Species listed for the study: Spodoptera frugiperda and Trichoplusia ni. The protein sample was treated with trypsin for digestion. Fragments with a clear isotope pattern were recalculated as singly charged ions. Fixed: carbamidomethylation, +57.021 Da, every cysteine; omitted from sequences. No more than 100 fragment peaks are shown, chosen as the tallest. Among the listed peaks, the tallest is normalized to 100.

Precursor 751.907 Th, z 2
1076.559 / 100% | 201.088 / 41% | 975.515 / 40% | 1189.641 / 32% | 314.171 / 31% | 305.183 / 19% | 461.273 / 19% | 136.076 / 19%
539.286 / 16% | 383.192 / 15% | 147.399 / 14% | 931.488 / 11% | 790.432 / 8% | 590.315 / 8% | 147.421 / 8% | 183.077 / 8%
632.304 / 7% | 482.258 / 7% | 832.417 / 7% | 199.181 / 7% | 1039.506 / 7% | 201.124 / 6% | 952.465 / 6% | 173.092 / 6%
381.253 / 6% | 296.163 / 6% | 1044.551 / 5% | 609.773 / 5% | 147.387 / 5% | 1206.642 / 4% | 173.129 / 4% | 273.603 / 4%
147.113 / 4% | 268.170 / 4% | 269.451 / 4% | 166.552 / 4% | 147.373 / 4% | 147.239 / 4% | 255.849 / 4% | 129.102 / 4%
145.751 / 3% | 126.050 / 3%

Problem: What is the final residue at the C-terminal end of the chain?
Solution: K (lysine).

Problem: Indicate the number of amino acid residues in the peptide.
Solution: The peptide has 15 residues.

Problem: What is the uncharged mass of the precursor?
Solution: Applying (m/z − 1.00728) × 2 yields 1501.799 Da.

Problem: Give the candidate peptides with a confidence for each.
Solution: {"EALITGQSIEGVSAK": "99%"}

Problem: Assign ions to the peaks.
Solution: 1076.559 [y11], 201.088 [b2], 975.515 [y10], 1189.641 [y12], 314.171 [b3], 305.183 [y3], 461.273 [y5], 790.432 [y8], 590.315 [y6], 183.077 [b2-H2O], 201.124 [y2-NH3], 173.092 [a2], 296.163 [b3-H2O], 147.113 [y1], 129.102 [y1-H2O]

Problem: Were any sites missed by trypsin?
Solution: Missed sites: 0.

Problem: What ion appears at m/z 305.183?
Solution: At m/z 305.183 the ion is y3, which denotes the last 3 residues (SAK), charge 1+.

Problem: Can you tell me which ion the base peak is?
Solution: The annotation at m/z 1076.559 is y11, which stands for the last 11 residues (TGQSIEGVSAK), charge 1+.

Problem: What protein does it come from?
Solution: Probable Ras GTPase-activating protein isoform X1 (LOC113494474, A0A7E5VK27, Trichoplusia ni), residues 43 to 57.